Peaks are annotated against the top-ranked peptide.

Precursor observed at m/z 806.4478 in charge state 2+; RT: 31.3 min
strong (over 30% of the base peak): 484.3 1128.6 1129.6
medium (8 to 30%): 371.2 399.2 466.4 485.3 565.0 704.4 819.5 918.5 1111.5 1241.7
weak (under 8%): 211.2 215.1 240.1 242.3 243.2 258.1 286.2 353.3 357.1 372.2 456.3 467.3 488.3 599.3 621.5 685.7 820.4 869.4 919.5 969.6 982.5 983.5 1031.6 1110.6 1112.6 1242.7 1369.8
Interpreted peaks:
y10 1128.6
y10 M+1 1129.6
b4 484.3
b4-H2O 466.4
b3 371.2
y11 1241.7
y8 918.5
y7 819.5
y6 704.4
y10-NH3 1111.5
b4 M+1 485.3
y10(2+) 565.0
y11 M+1 1242.7
b2 243.2
y8 M+1 919.5
y9 1031.6
y4 488.3
a4 456.3
y10-NH3 M+1 1112.6
y5-H2O 599.3
y12(2+) 685.7
a2 215.1
y7 M+1 820.4
y10-H2O 1110.6
b3-H2O 353.3
y12 1369.8
y2-H2O 242.3
y11(2+) 621.5
b3 M+1 372.2
Sequence: IEKLPIVDSENNLK, confident
Mods: none
Monoisotopic mass: 1610.8879 Da
Mass error: -4.3 ppm
Matched intensity: 88%
Bond coverage: 8 of 13
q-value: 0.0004
Measured neutral mass: 1610.881 Da

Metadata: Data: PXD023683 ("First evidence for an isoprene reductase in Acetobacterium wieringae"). Sample details: organism: enrichment culture (Acetobacterium wieringae and Comamonas sp.); material: cells; medium: H2/bicarbonate minimal medium; treatment: no isoprene; time: 10 days. The peptides come from proteins digested with trypsin. Spectra from Orbitrap Fusion Lumos, fragmentation method HCD. Fragments were measured at unit resolution, so match them within 0.5 m/z.